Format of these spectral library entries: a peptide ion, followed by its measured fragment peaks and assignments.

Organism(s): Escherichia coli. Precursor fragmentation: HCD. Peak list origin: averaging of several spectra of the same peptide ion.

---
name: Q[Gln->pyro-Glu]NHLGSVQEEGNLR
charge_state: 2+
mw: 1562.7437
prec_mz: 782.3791
x: [110.07, 120.08, 120.95, 129.10, 141.10, 143.12, 147.11, 171.11, 175.12, 199.18, 218.15, 219.15, 225.16, 240.13, 247.14, 251.15, 270.18, 318.12, 335.15, 346.11, 363.14, 431.20, 448.23, 459.21, 459.27, 476.23, 533.25, 588.31, 602.27, 620.28, 701.33, 717.35, 719.35, 731.37, 773.37, 773.87, 828.39, 842.40, 845.41, 859.43, 944.48, 960.47, 1031.51, 1070.52, 1071.51, 1088.53, 1107.54, 1201.62]
rel_int: [19, 6, 4, 8, 3, 4, 5, 24, 15, 3, 3, 4, 7, 2, 3, 3, 16, 5, 26, 4, 100, 2, 27, 2, 13, 31, 15, 11, 11, 9, 10, 11, 5, 20, 5, 7, 3, 5, 22, 11, 13, 20, 18, 4, 4, 88, 16, 25]
ion: ["Imm-H", null, null, null, null, "internal-LG-CO", null, "internal-LG", "y1", null, null, null, null, null, null, "internal-HL", null, null, "a3", "b3-NH3", "b3", null, "a4", null, "y4", "b4", "b5", "y5", "b6-H2O", "b6", "b7-H2O", "y6", "b7", null, "precursor-H2O 2+", "precursor-NH3 2+", "y7-NH3", null, "y7", null, "y8", null, "y9", "y10-H2O", "y10-NH3", "y10", null, "y11"]
Chance of being right: 99%